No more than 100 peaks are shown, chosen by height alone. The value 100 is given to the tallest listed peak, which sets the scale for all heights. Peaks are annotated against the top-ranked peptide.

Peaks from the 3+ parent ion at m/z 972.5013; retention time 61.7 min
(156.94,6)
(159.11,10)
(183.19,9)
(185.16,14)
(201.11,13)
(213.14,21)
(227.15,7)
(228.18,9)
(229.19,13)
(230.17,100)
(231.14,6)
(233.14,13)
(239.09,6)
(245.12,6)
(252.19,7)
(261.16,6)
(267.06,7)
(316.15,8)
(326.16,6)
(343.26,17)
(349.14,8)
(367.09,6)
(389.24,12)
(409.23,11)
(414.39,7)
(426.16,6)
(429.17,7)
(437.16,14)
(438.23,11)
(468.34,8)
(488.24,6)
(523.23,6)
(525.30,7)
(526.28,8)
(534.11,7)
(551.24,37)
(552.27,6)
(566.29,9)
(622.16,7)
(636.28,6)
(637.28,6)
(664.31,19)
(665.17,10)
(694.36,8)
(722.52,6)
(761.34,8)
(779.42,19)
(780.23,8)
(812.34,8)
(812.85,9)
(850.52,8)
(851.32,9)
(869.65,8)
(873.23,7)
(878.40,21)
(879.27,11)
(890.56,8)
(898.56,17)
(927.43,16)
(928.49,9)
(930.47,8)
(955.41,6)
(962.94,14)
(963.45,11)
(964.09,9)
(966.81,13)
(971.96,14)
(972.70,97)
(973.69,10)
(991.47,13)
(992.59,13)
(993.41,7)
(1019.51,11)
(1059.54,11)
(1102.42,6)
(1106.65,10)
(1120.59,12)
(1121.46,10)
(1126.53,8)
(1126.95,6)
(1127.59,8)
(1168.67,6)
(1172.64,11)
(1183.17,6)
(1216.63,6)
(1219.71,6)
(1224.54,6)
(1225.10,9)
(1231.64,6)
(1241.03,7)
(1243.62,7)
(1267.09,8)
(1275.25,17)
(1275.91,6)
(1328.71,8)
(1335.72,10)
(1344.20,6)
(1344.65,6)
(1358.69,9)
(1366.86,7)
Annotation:
227.15 → y2-NH3
409.23 → a4
437.16 → b4
523.23 → a5
551.24 → b5
552.27 → b5+i
664.31 → b6
665.17 → b6+i
761.34 → b7-H2O
779.42 → b7
780.23 → b7+i
812.85 → y14(2+)
878.40 → b8
879.27 → b8+i
898.56 → y16(2+)
962.94 → b17(2+) or y17(2+)
966.81 → precursor-H2O(3+)
991.47 → b9
1019.51 → y18(2+)
1106.65 → y10
1120.59 → b10
1121.46 → b10+i
1126.53 → y20(2+)
1183.17 → y21(2+)
1219.71 → y11
1366.86 → y12
Possible identities:
  LGEHNIN[Deamidated]VLEGN[Deamidated]EQFIDAANIIKHPK: 0.55
  LGEHNIN[Deamidated]VLEGNEQ[Deamidated]FIDAANIIKHPK: 0.30
  LGEHNIN[Deamidated]VLEGNEQFIDAAN[Deamidated]IIKHPK: 0.15
Localization is not certain.
Protein: trypsin (Try10, Q792Z1); Position in protein: 73-98; Protein's organism: Mus musculus; Measured neutral mass: 2914.482 Da

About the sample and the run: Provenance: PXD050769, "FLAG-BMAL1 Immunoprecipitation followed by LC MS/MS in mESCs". The analysed material came from Mus musculus. The study maps the nuclear interactome of the circadian transcription factor BMAL1 in mouse embryonic stem cells. Anti-FLAG immunoprecipitations from nuclear extracts of FLAG-BMAL1 expressing cells are compared with control immunoprecipitations from parental JM8 cells, in duplicate. Enzymatic digestion was performed using trypsin. Instrument and fragmentation method: LTQ Orbitrap, HCD. The fragment scans are low resolution (about ±0.5 m/z).